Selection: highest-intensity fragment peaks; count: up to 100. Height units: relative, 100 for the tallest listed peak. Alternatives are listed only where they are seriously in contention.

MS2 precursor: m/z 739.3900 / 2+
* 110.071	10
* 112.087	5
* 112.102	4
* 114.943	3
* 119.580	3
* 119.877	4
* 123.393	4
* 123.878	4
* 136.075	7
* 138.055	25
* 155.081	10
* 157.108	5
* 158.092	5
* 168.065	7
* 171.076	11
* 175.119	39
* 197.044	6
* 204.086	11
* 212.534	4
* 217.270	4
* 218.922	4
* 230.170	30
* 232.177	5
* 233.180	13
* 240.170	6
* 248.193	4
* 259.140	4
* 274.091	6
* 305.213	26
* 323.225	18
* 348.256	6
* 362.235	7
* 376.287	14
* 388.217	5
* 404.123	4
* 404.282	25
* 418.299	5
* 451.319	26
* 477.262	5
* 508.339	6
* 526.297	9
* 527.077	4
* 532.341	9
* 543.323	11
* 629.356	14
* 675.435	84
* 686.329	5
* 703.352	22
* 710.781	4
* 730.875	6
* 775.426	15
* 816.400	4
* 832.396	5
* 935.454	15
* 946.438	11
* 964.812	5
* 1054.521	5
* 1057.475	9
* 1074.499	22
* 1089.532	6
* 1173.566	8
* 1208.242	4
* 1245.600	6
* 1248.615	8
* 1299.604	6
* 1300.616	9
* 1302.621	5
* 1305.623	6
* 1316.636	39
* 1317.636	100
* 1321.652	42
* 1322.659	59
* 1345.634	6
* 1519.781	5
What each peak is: 175.12 -> y1 +R | 543.32 -> y5 | 703.35 -> y6 +C(cam) | 832.40 -> y7 +E | 946.44 -> y8 +N | 1074.50 -> y9 +Q | 404.28 -> b1 +(tmtpro)-V | 532.34 -> b2 +Q | 775.43 -> b4 +NE | 935.45 -> b5 +C(cam) | 1089.53 -> b7 +PG | 157.11 -> y1-H2O | 158.09 -> y1-NH3 | 259.14 -> y2-NH3 | 526.30 -> y5-NH3 | 686.33 -> y6-NH3 | 1057.48 -> y9-NH3 | 629.36 -> b3-NH3 | 376.29 -> a1 | 730.88 -> precursor-NH3++ | 404.12 -> internal-NEC(cam) | 112.09 -> imm. R-NH3 | 305.21 -> whole tag
First choice: (tmtpro)-VQNEC(cam)PGITR
Est. probability: 0.99
Could also be: nothing close
Molecular formula: C55[13C]7H105N17[15N]2O20S | Precursor mass error: -1.7 ppm | Matched intensity: 30% | Protein: Carboxypeptidase N catalytic chain (CPN1, P15169) | Residues: 38-47 | Taxon: Homo sapiens | Precursor neutral mass: 1476.765 Da | Residues whose order the peaks leave open: P6-G7, I8-T9

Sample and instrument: Source organism: Homo sapiens. The proteins underwent trypsin digestion. Mass spectrometer Orbitrap Exploris 480, fragmentation HCD.